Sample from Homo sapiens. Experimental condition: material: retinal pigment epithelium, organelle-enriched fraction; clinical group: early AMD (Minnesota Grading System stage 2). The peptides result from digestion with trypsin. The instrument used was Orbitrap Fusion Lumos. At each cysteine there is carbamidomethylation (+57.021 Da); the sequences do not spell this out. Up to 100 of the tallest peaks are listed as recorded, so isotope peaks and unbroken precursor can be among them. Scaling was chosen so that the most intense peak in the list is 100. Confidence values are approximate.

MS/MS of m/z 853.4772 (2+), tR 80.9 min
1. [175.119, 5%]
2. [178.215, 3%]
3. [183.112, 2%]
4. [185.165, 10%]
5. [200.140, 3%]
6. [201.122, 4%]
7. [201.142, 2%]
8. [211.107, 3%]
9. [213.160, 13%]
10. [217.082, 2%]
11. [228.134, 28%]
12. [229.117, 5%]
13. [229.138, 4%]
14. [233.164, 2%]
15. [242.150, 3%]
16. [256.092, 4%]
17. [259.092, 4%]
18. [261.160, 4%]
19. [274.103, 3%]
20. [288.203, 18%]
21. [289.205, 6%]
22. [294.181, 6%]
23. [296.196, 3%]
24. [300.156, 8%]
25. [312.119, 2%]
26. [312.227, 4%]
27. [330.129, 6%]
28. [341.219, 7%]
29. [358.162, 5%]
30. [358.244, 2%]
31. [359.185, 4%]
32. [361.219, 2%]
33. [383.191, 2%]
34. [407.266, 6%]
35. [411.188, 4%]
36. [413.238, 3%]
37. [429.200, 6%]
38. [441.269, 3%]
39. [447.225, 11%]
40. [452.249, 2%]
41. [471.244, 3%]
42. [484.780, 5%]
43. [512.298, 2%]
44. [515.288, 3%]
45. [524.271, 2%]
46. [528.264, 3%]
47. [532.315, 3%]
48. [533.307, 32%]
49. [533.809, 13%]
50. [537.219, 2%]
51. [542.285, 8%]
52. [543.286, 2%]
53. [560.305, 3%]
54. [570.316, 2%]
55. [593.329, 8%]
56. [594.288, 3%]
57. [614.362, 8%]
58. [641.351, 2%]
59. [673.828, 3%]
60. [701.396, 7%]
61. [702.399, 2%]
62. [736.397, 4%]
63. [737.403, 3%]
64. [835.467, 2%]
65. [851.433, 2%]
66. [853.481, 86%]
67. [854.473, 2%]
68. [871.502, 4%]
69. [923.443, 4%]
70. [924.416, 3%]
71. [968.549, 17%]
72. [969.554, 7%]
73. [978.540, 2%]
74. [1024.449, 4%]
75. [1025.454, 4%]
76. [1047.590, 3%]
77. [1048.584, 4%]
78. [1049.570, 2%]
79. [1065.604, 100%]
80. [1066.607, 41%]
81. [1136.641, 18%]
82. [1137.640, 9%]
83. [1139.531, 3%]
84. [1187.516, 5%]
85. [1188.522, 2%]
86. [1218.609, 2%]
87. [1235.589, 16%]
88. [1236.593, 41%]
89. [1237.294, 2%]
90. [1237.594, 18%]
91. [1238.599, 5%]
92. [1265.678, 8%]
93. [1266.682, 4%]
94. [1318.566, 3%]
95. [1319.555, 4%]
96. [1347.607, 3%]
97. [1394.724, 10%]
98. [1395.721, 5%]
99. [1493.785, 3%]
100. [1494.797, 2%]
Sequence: VLVEEAPPGLSPGVSVR (confidence 99%)
Modified residues: none
Molecular formula: C76H128N20O24
Calculated monoisotopic mass: 1704.9410 Da
Bond coverage: 11 of 16
From protein: Phospholipid-transporting ATPase ABCA7 (ABCA7, Q8IZY2)
Location: 794-810
Protein's organism: Homo sapiens
Precursor neutral mass: 1704.940 Da
Residues whose order the peaks leave open: V1-L2, G9-L10, P12-V14, S15-V16
Explained peaks: 175.119 y1, 183.112 int LS-H2O, 185.165 a2, 201.122 int LS, 211.107 int VE-H2O, 213.160 b2, 229.117 int VE, 259.092 int EE, 312.119 int EEA-H2O, 312.227 b3, 330.129 int EEA, 358.162 int VEE, 361.219 y3, 429.200 int VEEA, 441.269 b4, 452.249 int PPGLS, 471.244 int LVEE, 484.780 y10^2, 533.307 y11^2, 533.809 y11^2 M+1, 560.305 y12-NH3^2, 570.316 b5, 614.362 y6, 641.351 b6, 701.396 y7, 702.399 y7 M+1, 853.481 prec^2, 871.502 y9, 968.549 y10, 969.554 y10 M+1, 1047.590 y11-H2O, 1048.584 y11-NH3, 1065.604 y11, 1066.607 y11 M+1, 1136.641 y12, 1137.640 y12 M+1, 1265.678 y13, 1266.682 y13 M+1, 1394.724 y14, 1395.721 y14 M+1, 1493.785 y15, 1494.797 y15 M+1